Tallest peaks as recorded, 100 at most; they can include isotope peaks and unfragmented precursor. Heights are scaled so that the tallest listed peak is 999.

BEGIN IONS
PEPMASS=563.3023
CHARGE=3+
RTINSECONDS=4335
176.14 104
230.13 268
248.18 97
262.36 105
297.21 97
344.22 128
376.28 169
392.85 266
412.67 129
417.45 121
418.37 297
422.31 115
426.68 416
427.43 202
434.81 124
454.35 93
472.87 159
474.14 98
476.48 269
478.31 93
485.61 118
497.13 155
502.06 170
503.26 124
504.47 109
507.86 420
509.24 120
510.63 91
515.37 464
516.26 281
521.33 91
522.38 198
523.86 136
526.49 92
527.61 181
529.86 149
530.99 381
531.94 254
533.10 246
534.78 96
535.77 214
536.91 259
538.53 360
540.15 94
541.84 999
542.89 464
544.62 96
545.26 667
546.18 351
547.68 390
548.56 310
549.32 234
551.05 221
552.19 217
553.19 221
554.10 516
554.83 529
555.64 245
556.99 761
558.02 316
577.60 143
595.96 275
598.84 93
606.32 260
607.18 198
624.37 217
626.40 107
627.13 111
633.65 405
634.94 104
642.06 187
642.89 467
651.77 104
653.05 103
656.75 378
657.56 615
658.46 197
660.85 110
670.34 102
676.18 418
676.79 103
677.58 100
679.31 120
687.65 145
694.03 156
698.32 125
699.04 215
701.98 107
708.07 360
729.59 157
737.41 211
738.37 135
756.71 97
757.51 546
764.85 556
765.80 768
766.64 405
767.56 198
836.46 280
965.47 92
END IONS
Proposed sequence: (+229.16)-RHSLEVMNSMVR, very strong, 99%
Molecular formula: C67[13C]4H123N22[15N]O20S2 | Calculated monoisotopic mass: 1686.8861 Da | Precursor error: -0.6 ppm | Stretches of unproven order: S3-L4, S9-M10
Marked peaks: 606.32 (y5), 737.41 (y6), 836.46 (y7), 965.47 (y8), 651.77 (y11++), 262.36 (b2++), 426.68 (b5++), 476.48 (b6++), 541.84 (b7++), 598.84 (b8++), 708.07 (b10++), 757.51 (b11++)

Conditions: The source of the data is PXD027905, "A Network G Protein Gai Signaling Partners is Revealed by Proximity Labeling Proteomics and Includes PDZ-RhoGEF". The sample material stems from Homo sapiens. The study used BioID2 proximity labeling in intact cells to find proteins that selectively interact with the GTP-bound (active) form of Gαi1. Biotinylated proteins from cells expressing BioID2-tagged Gαi1 constructs, including a constitutively active mutant, were compared by TMT 10-plex quantitative proteomics. All conditions are multiplexed in one pooled, fractionated sample. Protein digestion was performed with trypsin. The instrument in this experiment was Orbitrap Fusion; ions were fragmented by CID. Fragment tolerance: 0.5 m/z.